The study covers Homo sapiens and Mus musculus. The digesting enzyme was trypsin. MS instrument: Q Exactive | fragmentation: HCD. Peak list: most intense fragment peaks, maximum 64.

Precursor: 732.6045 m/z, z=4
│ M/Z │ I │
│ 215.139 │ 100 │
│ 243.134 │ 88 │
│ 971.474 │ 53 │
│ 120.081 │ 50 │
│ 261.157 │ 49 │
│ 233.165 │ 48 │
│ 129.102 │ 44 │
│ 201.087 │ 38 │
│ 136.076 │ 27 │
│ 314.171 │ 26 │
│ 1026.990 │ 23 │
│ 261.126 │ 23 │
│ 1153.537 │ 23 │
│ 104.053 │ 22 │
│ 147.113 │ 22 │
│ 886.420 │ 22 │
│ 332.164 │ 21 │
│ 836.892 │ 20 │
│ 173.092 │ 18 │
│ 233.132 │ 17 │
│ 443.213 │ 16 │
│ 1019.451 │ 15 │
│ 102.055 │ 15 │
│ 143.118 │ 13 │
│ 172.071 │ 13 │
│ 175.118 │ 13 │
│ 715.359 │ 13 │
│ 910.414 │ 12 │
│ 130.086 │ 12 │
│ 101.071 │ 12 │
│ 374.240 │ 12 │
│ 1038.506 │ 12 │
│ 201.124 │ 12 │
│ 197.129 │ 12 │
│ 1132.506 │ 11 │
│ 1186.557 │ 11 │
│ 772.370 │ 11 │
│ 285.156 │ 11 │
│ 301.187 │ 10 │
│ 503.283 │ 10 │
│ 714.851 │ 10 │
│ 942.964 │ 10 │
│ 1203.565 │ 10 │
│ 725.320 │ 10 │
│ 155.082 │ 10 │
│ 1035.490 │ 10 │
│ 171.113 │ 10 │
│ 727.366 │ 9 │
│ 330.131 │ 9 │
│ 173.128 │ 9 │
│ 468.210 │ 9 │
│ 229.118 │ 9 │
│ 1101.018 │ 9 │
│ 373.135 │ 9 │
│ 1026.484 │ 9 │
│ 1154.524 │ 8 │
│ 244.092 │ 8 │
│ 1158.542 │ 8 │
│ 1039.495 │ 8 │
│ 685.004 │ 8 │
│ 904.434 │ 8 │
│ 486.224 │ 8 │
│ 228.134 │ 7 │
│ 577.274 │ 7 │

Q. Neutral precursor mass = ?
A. With 1.00728 as the proton mass, (m/z − 1.00728) × 4 = 2926.389 Da.

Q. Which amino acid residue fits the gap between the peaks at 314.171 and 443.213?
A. Here the gap is 129.042, a match for glutamate (E) with its residue mass of 129.043.

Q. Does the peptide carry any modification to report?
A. Yes, it is modified: deamidation on N17.

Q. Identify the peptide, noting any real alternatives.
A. LEAELGNMQGLVEDFKN(deam)KYEDEINK (0.98)

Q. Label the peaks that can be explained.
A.
immonium Q: 101.071
immonium E: 102.055
immonium M: 104.053
immonium F: 120.081
y1-H2O: 129.102
y1-NH3: 130.086
immonium Y: 136.076
int(LG-CO): 143.118
y1: 147.113
int(LG): 171.113
int(GN): 172.071
int(EA-CO): 173.092
int(EA): 201.087
int(VE-CO): 201.124
a2: 215.139
int(IN): 228.134
int(VE): 229.118
b2: 243.134
y2: 261.157
int(LGN): 285.156
b3: 314.171
int(EAE): 330.131
y3: 374.240
b4: 443.213
y4: 503.283
y9(2+): 577.274
y11(2+): 714.851
y11(2+)+i: 715.359
b7: 727.366
y12(2+): 772.370
y13(2+): 836.892
y14(2+): 886.420
y7: 910.414
y15(2+): 942.964
y16(2+): 971.474
y17-NH3(2+): 1026.990
y8: 1038.506
y18(2+): 1101.018
y9: 1153.537
y20(2+): 1186.557

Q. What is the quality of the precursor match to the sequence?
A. The theoretical m/z is 732.6049, which gives an error of -0.6 ppm.